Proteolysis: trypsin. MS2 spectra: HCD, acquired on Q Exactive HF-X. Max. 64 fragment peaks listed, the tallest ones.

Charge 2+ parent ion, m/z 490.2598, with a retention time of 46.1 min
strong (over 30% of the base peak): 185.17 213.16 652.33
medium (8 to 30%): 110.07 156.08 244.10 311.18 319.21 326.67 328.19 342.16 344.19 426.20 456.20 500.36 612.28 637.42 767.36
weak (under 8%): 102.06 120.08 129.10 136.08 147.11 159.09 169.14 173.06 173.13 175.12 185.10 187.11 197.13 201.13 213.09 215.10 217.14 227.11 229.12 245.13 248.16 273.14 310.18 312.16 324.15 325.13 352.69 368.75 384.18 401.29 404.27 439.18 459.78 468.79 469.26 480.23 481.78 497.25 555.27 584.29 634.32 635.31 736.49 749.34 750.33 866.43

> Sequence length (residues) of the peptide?
8 amino acid residues.

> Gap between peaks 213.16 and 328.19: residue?
Observed 115.03, residue mass 115.03, matched to aspartate (D).

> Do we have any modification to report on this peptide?
None.

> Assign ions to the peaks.
| m/z | ion |
|---|---|
| 156.08 | y1 +H |
| 342.16 | y2 +W |
| 456.20 | y3 +N |
| 555.27 | y4 +V |
| 652.33 | y5 +P |
| 326.67 | y5^2 |
| 767.36 | y6 +D |
| 384.18 | y6^2 |
| 866.43 | y7 +V |
| 213.16 | b2 +IV |
| 328.19 | b3 +D |
| 324.15 | y2-18 |
| 439.18 | y3-17 |
| 635.31 | y5-17 |
| 749.34 | y6-18 |
| 750.33 | y6-17 |
| 310.18 | b3-18 |
| 185.17 | a2 |
| 169.14 | int(PV-28) |
| 185.10 | int(DP-28) |
| 187.11 | int(VD-28) |
| 197.13 | int(PV) |
| 213.09 | int(DP) |
| 215.10 | int(VD) |
| 311.18 | int(PVN) |
| 426.20 | int(DPVN) |
| 497.25 | int(PVNW) |
| 110.07 | imm(H) |
| 159.09 | imm(W) |

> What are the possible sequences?
IVDPVNWH
Match confidence: very high, 99%

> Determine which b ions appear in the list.
b2 and b3.

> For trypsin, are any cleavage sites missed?
No, none.